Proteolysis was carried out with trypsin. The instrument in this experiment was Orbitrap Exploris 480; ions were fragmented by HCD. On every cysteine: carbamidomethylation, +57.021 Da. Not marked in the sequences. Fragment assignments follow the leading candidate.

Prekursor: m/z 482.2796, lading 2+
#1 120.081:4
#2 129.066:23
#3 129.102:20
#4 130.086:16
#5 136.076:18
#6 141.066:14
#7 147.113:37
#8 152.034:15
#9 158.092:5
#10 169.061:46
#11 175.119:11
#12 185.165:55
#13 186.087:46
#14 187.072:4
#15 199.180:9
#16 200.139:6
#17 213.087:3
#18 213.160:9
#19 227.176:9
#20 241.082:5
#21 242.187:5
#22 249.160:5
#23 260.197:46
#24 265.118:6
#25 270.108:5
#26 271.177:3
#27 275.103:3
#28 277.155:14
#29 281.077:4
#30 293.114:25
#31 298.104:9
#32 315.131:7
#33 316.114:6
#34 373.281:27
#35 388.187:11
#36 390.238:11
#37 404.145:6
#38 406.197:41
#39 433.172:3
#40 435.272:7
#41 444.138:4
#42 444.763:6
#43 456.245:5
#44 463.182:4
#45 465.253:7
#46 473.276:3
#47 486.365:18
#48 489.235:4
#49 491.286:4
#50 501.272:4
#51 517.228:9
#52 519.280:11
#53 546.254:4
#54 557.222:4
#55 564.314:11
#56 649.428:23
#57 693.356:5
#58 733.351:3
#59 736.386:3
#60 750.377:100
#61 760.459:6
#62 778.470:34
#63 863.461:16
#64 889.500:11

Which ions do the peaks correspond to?
ion	m/z
y1 +K	147.113
y2 +L	260.197
y3 +I	373.281
y4 +L	486.365
y5 +Y	649.428
y6 +E	778.470
b2 +GQ	186.087
b3 +E	315.131
y1-H2O	129.102
y1-NH3	130.086
y2-H2O	242.187
y6-H2O	760.459
y7-NH3	889.500
y7-H2O++	444.763
b2-NH3	169.061
b3-NH3	298.104
a2	158.092
p-H2O++	473.276
int EYL-H2O	388.187
int YLI	390.238
int EYL	406.197
int EYLI	519.280
Y immonium	136.076

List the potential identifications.
  GQEYLILK 99%

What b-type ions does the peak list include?
b2 and b3.

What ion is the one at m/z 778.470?
m/z 778.470: y6, the last 6 residues (EYLILK), charge 1+.